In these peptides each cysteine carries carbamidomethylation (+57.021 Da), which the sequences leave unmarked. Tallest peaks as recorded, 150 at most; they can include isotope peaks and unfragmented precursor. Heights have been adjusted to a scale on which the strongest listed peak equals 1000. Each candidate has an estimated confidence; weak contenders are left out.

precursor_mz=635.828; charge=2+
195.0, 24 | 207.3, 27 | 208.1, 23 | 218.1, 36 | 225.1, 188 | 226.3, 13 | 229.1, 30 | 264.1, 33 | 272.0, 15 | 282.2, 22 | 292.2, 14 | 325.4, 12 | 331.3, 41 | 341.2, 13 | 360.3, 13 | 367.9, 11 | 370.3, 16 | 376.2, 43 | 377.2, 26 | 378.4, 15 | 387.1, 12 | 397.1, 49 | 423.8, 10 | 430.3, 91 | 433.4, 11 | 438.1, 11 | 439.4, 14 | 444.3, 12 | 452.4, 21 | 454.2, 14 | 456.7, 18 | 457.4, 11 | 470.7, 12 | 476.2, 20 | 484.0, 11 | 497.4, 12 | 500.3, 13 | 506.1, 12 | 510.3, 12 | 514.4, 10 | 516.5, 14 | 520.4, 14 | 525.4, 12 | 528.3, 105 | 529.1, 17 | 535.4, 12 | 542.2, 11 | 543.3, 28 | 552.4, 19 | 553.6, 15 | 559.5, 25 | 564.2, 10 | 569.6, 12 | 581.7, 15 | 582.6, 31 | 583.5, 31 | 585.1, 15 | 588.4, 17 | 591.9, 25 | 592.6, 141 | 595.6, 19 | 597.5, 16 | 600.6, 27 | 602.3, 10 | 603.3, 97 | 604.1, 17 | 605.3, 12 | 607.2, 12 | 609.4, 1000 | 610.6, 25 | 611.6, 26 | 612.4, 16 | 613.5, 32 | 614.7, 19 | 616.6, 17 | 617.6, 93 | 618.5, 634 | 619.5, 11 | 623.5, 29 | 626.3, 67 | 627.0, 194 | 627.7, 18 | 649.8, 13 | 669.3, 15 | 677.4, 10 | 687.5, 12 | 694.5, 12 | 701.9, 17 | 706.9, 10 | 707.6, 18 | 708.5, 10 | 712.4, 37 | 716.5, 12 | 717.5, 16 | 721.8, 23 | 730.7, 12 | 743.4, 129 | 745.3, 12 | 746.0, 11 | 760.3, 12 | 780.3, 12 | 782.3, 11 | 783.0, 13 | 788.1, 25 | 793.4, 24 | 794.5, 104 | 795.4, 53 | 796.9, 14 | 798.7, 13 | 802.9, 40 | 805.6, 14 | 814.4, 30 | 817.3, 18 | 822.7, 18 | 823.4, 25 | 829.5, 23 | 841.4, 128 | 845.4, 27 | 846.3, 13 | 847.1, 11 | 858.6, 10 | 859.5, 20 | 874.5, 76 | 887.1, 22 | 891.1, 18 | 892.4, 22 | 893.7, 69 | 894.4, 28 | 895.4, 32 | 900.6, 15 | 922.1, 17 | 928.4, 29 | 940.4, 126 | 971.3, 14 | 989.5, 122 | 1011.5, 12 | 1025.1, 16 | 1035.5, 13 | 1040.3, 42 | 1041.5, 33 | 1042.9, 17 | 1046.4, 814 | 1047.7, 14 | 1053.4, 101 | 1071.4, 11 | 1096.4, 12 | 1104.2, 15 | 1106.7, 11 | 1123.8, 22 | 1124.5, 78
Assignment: SHGDMIAEVLAK (0.99)
Modified residues: none
Matched intensity: 38%
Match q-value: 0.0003
Organism: Acetobacterium wieringae
Stretches of unproven order: I6-A7
Peak labels: y2 218.1 | b2 225.1 | b3-H2O 264.1 | b3 282.2 | y3 331.3 | b4 397.1 | y4 430.3 | b5 528.3 | b5 M+1 529.1 | y5 559.5 | y11++ 592.6 | p-H2O++ 627.0 | b7 712.4 | y7 743.4 | b8 841.4 | y8 874.5 | b9 940.4 | y9 989.5 | y10 1046.4 | b10 1053.4 | b11 1124.5

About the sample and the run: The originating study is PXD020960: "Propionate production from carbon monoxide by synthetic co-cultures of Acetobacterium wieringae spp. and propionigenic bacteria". Species listed for the study: Acetobacterium wieringae and Anaerotignum neopropionicum DSM 3847. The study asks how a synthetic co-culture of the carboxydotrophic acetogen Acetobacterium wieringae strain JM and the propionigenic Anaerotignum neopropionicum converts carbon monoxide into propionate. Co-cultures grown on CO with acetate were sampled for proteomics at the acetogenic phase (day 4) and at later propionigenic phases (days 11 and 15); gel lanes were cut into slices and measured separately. The sample: strain: Acetobacterium wieringae strain JM + Anaerotignum neopropionicum DSM 3847; material: cell pellet; treatment: carbon monoxide with 20 mM acetate; medium: basal medium with 1 mM formate, 0.1 g/L yeast extract, 20 mM acetate, CO/N2/CO2 (50:30:20) headspace; time: day 4; extract: SDS lysate, in-gel trypsin digest; fraction: gel slice 1. Protease used: trypsin. Acquired on LTQ Orbitrap with CID. Fragments were measured at unit resolution, so match them within 0.5 m/z.